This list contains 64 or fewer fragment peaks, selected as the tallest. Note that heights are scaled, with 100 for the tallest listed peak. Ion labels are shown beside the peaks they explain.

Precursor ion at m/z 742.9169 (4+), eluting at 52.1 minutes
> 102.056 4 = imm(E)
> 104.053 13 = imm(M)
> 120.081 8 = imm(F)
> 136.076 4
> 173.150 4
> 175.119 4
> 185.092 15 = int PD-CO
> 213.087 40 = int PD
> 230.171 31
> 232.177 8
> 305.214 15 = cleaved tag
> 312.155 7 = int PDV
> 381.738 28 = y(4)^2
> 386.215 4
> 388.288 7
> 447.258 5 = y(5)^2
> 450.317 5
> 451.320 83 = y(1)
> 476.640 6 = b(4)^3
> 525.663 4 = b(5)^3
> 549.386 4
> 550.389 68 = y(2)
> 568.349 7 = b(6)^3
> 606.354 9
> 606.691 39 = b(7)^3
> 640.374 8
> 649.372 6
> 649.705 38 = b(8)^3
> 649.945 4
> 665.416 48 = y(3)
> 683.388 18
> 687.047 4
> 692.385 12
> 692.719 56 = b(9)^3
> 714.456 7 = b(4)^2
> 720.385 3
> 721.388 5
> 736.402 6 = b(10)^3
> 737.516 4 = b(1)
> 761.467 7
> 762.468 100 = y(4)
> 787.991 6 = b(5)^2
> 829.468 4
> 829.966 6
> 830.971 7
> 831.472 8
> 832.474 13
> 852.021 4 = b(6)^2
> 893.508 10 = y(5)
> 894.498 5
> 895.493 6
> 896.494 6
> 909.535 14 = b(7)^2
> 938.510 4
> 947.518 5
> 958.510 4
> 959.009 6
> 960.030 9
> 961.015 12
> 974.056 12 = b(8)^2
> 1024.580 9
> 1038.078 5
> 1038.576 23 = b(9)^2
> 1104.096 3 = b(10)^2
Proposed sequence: [+304.2071]-K[+304.2071]K[+304.2071]EEFQDEEMPDVK[+304.2071]
Assignment confidence: almost certain
Modified residues: a TMTpro tag on the N-terminus, a TMTpro tag on K1, a TMTpro tag on K2 and a TMTpro tag on K14 | Formula: C107[13C]28H218N22[15N]8O40S | Monoisotopic mass: 2967.6370 Da | Cleavages seen: 11 of 13

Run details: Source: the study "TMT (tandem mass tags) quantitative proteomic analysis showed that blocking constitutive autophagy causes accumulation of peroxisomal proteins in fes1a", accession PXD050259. Taxon: Arabidopsis thaliana. Sample conditions: material: seedlings; medium: MS solid medium. Digestion protease: trypsin. Fragmentation: HCD; instrument: Q Exactive HF.